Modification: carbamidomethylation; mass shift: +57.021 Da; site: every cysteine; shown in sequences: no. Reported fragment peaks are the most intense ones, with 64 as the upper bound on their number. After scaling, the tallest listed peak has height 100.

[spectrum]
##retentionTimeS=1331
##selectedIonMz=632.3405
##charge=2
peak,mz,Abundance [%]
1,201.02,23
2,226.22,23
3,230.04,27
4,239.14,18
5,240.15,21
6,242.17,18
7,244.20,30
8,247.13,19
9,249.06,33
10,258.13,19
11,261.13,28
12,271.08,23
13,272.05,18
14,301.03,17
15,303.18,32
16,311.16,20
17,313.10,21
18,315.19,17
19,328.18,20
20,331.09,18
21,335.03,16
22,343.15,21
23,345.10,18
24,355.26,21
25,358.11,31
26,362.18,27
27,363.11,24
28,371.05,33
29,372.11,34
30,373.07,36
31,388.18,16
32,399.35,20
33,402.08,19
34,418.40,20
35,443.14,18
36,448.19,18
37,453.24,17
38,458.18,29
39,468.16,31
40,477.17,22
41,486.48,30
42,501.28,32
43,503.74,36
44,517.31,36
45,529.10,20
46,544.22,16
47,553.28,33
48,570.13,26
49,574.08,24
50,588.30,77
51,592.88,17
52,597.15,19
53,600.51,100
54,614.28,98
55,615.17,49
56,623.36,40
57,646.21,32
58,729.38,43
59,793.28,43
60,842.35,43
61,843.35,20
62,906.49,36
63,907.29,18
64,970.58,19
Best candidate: SAAQLM(ox)ETIRK
Conf.: very high
Calculated monoisotopic mass: 1262.6653 Da | Cleavages seen: 7 of 10 | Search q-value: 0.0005 | Source protein: Dihydroxy-acid dehydratase (ilvD, P51785) | Position in protein: 235-245 | Precursor neutral mass: 1262.666 Da
Marked peaks: 793.28 [y6], 623.36 [parent-18^2], 517.31 [y4], 906.49 [y7], 553.28 [y9^2], 303.18 [y2], 646.21 [y5], 358.11 [b4], 230.04 [b3], 453.24 [b5-18]

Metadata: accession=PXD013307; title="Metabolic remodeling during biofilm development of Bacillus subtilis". In terms of species, the sample is from Bacillus subtilis subsp. subtilis NCIB 3610 = ATCC 6051 = DSM 10. Sample conditions: strain: NCIB 3610; material: pellicle biofilm cells; time: 32 h. Enzyme used for proteolysis: trypsin. The experiment used HCD for fragmentation. Fragments were measured at unit resolution, so match them within 0.5 m/z.